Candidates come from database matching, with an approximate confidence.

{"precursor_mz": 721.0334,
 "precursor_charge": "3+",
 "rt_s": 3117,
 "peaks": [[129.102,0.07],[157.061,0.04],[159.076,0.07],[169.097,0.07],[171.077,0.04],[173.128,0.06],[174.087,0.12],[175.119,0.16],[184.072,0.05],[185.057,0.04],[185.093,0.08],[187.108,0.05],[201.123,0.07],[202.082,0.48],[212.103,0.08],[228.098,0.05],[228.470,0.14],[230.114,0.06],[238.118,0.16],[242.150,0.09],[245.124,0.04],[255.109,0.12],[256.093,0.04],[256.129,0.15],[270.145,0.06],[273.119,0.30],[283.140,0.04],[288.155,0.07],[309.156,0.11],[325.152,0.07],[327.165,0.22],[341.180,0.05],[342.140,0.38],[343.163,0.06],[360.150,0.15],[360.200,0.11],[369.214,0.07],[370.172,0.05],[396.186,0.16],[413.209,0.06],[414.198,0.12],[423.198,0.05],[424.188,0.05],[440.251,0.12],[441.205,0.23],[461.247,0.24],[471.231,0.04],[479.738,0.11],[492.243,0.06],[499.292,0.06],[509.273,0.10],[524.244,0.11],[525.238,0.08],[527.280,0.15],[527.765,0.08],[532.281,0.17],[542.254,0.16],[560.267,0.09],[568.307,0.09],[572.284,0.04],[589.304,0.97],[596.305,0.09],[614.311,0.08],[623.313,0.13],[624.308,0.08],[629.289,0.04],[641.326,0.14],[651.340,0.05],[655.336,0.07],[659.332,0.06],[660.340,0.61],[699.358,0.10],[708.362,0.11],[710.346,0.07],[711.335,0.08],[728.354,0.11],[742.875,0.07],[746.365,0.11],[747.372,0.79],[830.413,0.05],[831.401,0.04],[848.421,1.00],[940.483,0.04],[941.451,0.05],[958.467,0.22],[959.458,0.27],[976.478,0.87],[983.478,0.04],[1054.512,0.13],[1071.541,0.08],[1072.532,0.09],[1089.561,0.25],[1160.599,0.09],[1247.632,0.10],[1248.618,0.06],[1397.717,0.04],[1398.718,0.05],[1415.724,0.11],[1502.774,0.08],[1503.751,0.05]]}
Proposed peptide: NSASVTVSPASAIQTSAGATANR
Conf.: almost certain, 99%
Other contenders: none
Mods: none
Chemical formula: C87H149N29O35
Error: +0.6 ppm
Intensity explained: 78%
Bonds covered: 18 of 22
From protein: BTB/POZ domain-containing protein KCTD18 (KCTD18, Q6PI47)
Location: 291-313
Precursor neutral mass: 2160.078 Da
Residues whose order the peaks leave open: N1-S2, V5-T6, P9-A10, A21-N22
Peak identities:
159.076,internal SA
169.097,internal PA
173.128,internal VT-CO
174.087,a2
175.119,y1
184.072,b2-H2O
185.057,b2-NH3
185.093,internal SP
187.108,internal SV
201.123,internal VT
202.082,b2
212.103,internal QT-H2O
230.114,internal QT
238.118,internal SPA-H2O
242.150,internal IQ
245.124,a3
255.109,b3-H2O
256.093,b3-NH3
256.129,internal SPA
270.145,internal SVT-H2O
273.119,b3
288.155,internal SVT
327.165,internal PASA
342.140,b4-H2O
343.163,internal SPAS
360.150,b4
360.200,y3
440.251,internal PASAI
441.205,b5-H2O
461.247,y4
479.738,y10-H2O²⁺
532.281,y5
542.254,b6-H2O
560.267,b6
568.307,internal PASAIQ
589.304,y6
641.326,b7-H2O
659.332,b7
660.340,y7
699.358,y15-H2O²⁺
708.362,y15²⁺
728.354,b8-H2O
742.875,y16-H2O²⁺
746.365,b8
747.372,y8
830.413,y9-H2O
831.401,y9-NH3
848.421,y9
958.467,y10-H2O
959.458,y10-NH3
976.478,y10
983.478,b11-H2O
1054.512,b12-H2O
1072.532,b12
1089.561,y11
1160.599,y12
1247.632,y13
1415.724,y15

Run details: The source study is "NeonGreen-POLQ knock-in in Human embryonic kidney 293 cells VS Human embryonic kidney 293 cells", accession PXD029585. The sample originates from Homo sapiens. Experimental condition: strain: HEK-293T; material: nuclear extract; extract: mNeonGreen-Trap immunoprecipitation. Proteins were proteolysed with trypsin. Spectra were acquired by HCD fragmentation; the instrument was Orbitrap Exploris 480.